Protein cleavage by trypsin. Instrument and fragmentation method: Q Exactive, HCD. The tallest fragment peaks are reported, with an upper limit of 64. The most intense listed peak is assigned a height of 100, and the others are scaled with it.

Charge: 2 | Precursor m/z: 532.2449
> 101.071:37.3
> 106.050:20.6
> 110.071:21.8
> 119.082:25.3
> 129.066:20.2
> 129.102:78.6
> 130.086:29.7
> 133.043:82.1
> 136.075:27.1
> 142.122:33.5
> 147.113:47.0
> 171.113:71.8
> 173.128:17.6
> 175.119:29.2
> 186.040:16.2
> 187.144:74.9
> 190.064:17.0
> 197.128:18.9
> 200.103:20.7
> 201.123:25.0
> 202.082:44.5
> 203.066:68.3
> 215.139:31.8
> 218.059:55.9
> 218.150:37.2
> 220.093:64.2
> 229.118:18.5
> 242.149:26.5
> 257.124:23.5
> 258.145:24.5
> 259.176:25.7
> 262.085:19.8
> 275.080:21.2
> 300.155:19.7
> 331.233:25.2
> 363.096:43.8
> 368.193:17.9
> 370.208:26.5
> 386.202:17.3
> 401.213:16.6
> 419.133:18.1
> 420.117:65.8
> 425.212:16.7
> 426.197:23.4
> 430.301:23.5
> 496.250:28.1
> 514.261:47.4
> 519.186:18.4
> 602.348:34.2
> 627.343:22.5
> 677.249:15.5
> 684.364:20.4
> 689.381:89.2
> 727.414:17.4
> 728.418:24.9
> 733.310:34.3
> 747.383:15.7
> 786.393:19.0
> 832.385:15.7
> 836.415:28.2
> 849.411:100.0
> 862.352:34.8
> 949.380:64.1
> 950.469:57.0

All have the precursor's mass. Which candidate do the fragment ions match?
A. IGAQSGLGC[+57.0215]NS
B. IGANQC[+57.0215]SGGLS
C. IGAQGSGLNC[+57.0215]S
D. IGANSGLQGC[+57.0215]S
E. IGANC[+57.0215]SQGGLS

Answer: A (IGAQSGLGC[+57.0215]NS).

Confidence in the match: near certain, 99%
Fragment annotation: 101.071 Imm-Q, 106.050 y1+, 133.043 Imm-C(cam), 171.113 b2+, 202.082 y2-H2O+, 203.066 y2-NH3+, 220.093 y2+, 242.149 b3+, 257.124 internal-GAQ, 258.145 internal-SGL, 363.096 y3-NH3+, 370.208 b4+, 386.202 internal-QSGL, 419.133 y4-H2O+, 420.117 y4-NH3+, 496.250 b6-H2O+, 514.261 b6+, 627.343 b7+, 677.249 y7-NH3+, 684.364 b8+